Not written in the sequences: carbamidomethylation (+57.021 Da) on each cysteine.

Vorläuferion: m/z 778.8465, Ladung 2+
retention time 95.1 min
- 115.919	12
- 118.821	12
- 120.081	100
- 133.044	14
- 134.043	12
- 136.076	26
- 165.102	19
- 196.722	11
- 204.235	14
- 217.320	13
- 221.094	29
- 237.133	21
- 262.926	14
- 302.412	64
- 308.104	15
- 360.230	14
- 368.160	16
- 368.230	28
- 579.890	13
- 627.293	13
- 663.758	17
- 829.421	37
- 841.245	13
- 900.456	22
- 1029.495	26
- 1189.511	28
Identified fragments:
y3	368.230
y7	829.421
y8	900.456
y9	1029.495
y10	1189.511
b2	221.094
b3	368.160
b11++	663.758
internal HV	237.133
internal FC	308.104
imm F	120.081
imm C(cam)	133.044
imm Y	136.076
Possible identities: {"YGFCEAADQFHVL": "99%"}
Molecular formula: C71H97N17O21S
Cleavages seen: 7 of 12
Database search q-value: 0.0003
From protein: Complement component C8 gamma chain (C8G, P07360)
Position in protein: 185-197
Species: Homo sapiens
Precursor neutral mass: 1555.678 Da

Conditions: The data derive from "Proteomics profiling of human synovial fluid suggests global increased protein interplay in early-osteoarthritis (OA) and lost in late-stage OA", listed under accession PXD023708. Sample: Homo sapiens. Conditions of this sample: material: synovial fluid; clinical group: knee osteoarthritis. enzyme=trypsin. The mass spectrometer used was Q Exactive HF-X, with HCD as the fragmentation method.